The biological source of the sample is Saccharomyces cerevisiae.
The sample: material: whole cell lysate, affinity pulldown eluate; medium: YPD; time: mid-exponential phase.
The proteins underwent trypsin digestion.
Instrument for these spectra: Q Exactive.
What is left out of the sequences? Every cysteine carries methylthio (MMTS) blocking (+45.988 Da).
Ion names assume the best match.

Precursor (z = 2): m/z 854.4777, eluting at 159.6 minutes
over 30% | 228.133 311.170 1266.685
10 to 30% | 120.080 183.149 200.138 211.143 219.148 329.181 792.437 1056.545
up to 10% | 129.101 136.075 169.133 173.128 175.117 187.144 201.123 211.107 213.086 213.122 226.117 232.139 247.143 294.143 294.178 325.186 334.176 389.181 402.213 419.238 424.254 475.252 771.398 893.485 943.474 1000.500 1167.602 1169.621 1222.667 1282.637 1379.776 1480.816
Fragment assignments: F immonium (120.08), Y immonium (136.08), y1 (175.12), int(LP-CO) (183.15), a2 (200.14), b2-NH3 (211.11), int(LP) (211.14), b2 (228.13), b3-H2O (311.17), b3 (329.18), y3-NH3 (402.21), y3 (419.24), b4-H2O (424.25), int(PIYT) (475.25), y6 (792.44), y7 (893.49), y8 (1056.55), y9 (1169.62), y10 (1266.69), y11 (1379.78), y12 (1480.82)
Leading candidate: NLTLPIYTPYIPFR
Confidence: 99%
Mods: none | Monoisotopic mass: 1706.9396 Da | Mass error: +0.7 ppm | Share of listed intensity explained: 81% | Organism: Saccharomyces cerevisiae | Neutral mass: 1706.941 Da